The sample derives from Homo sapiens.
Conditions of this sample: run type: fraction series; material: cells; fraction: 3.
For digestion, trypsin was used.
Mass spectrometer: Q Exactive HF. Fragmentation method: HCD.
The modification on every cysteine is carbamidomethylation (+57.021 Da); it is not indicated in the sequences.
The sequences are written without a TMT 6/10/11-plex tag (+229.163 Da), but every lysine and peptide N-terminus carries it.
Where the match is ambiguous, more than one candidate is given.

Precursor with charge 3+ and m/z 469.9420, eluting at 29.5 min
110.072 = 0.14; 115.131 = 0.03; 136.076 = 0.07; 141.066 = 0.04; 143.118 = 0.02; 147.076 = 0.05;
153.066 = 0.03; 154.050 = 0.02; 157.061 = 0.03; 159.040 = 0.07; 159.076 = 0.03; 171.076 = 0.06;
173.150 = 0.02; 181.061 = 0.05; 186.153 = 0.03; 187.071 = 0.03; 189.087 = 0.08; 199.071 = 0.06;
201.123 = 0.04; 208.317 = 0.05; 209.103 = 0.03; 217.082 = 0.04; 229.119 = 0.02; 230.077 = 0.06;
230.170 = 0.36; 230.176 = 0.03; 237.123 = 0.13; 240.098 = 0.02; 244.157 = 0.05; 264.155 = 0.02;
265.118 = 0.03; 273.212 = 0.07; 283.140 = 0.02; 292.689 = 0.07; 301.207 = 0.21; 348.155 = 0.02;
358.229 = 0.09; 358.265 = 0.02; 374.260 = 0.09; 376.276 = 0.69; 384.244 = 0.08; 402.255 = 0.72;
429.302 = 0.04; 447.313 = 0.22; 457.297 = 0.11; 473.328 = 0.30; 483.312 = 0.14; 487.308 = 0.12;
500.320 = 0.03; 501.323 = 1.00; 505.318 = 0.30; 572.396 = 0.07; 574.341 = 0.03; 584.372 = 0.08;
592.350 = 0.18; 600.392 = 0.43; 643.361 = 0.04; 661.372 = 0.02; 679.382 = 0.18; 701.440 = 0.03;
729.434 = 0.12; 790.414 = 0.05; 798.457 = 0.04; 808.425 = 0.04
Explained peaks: 376.28 y1 +K, 505.32 y2 +E, 592.35 y3 +S, 679.38 y4 +S, 808.43 y5 +E, 301.21 b1 +A, 402.26 b2 +T, 501.32 b3 +V, 600.39 b4 +V, 729.43 b5 +E, 358.27 y1-H2O, 487.31 y2-H2O, 244.16 y2-H2O²⁺, 574.34 y3-H2O, 661.37 y4-H2O, 790.41 y5-H2O, 384.24 b2-H2O, 483.31 b3-H2O, 798.46 b6-H2O, 273.21 a1, 374.26 a2, 473.33 a3, 572.40 a4, 701.44 a5, 189.09 int(ES-CO), 199.07 int(ES-H2O), 201.12 int(TV), 217.08 int(ES), 229.12 int(VE), 230.17 cleaved tag
Suggested sequence: ATVVESSEK
Certainty: 99%
Modifications: only the fixed ones; Matched intensity: 76%; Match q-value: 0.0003; Precursor neutral mass: 1406.804 Da; Order not shown by the fragments: none